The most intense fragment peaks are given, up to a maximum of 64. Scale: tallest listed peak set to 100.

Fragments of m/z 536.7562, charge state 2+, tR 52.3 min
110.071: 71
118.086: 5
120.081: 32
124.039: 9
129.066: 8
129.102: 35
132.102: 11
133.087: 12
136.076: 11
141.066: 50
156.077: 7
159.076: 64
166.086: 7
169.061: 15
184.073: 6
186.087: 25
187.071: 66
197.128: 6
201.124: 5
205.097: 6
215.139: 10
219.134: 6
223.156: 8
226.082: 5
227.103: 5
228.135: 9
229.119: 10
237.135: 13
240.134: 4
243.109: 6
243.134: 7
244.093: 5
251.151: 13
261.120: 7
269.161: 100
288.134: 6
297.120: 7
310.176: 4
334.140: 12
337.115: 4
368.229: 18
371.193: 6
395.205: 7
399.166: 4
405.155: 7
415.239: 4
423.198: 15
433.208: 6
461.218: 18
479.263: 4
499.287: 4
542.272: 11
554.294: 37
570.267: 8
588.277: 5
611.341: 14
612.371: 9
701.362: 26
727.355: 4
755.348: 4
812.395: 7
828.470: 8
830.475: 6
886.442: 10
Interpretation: GEGQFGEVHL
Conf.: almost certain, 99%
Modified residues: none
Molecular formula: C47H69N13O16
Intensity explained: 62%
Bonds covered: 7 of 9
Neutral mass: 1071.498 Da
Residues the ladder does not order: G1-E2, G6-E7
Marked peaks: y1 at 132.102 | y2 at 269.161 | y3 at 368.229 | y5 at 554.294 | y6 at 701.362 | y8 at 886.442 | b2 at 187.071 | b3 at 244.093 | y2-18 at 251.151 | y4-18 at 479.263 | y7-17 at 812.395 | b2-18 at 169.061 | b3-18 at 226.082 | a2 at 159.076 | internal GQ at 186.087 | internal EV-28 at 201.124 | internal FG at 205.097 | internal EV at 229.119 | internal VH at 237.135 | internal FGE at 334.140 | internal GEVH at 423.198 | internal FGEV at 433.208 | imm. H at 110.071 | imm. F at 120.081

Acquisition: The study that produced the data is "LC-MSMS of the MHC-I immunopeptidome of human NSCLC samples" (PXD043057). Sample: Homo sapiens. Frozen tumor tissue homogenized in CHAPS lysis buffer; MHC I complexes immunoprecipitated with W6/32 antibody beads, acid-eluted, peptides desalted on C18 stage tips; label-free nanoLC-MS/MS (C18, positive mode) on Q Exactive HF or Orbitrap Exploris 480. Recorded for this sample: material: lung tumor tissue; clinical group: non-small cell lung carcinoma; extract: MHC class I immunoprecipitation (W6/32), eluted peptides. Data were acquired on peptides that had not been treated with a protease.